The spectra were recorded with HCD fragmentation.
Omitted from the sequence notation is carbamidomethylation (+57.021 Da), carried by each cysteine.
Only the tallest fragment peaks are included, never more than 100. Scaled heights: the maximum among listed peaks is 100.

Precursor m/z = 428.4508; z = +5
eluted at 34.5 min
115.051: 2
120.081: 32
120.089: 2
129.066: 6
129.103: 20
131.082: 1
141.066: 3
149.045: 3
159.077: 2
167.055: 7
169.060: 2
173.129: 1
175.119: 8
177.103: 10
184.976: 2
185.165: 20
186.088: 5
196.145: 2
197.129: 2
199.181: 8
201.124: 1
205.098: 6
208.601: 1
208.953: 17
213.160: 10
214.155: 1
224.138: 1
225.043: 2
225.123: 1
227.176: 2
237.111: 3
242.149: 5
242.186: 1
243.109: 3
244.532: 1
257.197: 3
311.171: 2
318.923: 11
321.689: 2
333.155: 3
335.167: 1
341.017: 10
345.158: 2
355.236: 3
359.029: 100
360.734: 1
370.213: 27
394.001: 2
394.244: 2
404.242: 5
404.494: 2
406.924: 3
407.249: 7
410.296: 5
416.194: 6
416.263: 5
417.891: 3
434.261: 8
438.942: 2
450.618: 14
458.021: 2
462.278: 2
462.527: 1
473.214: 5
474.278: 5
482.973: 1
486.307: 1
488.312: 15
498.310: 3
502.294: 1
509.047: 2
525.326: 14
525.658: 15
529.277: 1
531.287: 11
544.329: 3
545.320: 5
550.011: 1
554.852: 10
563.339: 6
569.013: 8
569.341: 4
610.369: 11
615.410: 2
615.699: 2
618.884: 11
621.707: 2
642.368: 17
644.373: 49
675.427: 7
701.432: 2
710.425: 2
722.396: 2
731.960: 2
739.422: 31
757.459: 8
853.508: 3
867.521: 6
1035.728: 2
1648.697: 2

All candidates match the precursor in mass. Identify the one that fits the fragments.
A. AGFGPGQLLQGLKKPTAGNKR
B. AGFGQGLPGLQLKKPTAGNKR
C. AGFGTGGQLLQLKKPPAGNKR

Choice C, AGFGTGGQLLQLKKPPAGNKR.

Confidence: 99%
Fragment assignments: y1+ = 175.119, y4+ = 474.278, y5+ = 545.320, y6+ = 642.368, y6++ = 321.689, y7+ = 739.422, y7++ = 370.213, y8+ = 867.521, y8++ = 434.261, y9++ = 498.310, y10++ = 554.852, y11++ = 618.884, y12++ = 675.427, y12+++ = 450.618, y13++ = 731.960, y13+++ = 488.312, y15+++ = 550.011, y16+++ = 569.013, y18+++ = 621.707, b2+ = 129.066, b4+ = 333.155, y7-NH3+ = 722.396, y11-NH3++ = 610.369, b5-H2O+ = 416.194, b6-H2O+ = 473.214, int GGQ = 243.109, int QLL = 355.236, int KPPA = 394.244, Imm-F = 120.081